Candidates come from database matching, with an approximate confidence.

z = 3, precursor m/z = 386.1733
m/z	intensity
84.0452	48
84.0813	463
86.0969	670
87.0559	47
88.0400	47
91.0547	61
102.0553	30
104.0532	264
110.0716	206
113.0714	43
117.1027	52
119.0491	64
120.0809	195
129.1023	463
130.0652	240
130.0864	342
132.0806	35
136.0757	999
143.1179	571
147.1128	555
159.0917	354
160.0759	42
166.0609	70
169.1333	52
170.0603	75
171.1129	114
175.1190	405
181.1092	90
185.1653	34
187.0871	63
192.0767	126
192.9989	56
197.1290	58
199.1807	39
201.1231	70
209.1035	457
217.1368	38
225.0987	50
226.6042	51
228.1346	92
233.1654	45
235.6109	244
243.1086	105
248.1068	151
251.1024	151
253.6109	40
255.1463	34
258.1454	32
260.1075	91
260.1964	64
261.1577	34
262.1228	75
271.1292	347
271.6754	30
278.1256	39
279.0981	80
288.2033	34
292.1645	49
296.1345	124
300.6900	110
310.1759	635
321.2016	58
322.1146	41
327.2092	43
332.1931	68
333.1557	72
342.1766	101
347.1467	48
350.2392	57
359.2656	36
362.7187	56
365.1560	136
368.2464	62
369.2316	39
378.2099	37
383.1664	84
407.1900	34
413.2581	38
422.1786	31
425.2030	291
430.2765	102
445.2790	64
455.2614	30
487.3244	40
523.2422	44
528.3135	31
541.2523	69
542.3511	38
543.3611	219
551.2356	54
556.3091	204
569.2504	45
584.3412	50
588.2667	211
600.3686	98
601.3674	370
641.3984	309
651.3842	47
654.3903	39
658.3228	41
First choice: AHSSWYDYK
Confidence in the match: high, 99%
Modified residues: none
Monoisotopic mass: 1155.4985 Da
Mass error: -0.4 ppm
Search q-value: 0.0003
Protein's organism: Segatella baroniae
Neutral mass: 1155.498 Da
Labelled peaks: 147.11 is y1 | 310.18 is y2 | 425.20 is y3 | 588.27 is y4 | 209.10 is b2 | 296.13 is b3 | 383.17 is b4 | 569.25 is b5 | 129.10 is y1-H2O | 130.09 is y1-NH3 | 292.16 is y2-H2O | 407.19 is y3-H2O | 278.13 is b3-H2O | 365.16 is b4-H2O | 551.24 is b5-H2O | 181.11 is a2 | 541.25 is a5 | 84.08 is imm(K-NH3) | 88.04 is imm(D) | 110.07 is imm(H) | 136.08 is imm(Y) | 159.09 is imm(W)

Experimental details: organism=Segatella baroniae B14. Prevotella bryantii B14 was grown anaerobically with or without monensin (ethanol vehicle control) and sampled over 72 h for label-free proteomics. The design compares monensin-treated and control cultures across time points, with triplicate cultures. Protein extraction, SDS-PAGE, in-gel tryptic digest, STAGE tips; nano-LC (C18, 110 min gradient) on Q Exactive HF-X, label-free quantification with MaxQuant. The sample: strain: B14; material: cells; medium: M2-B. Peptides were produced with trypsin as the protease. Spectra were acquired by HCD fragmentation.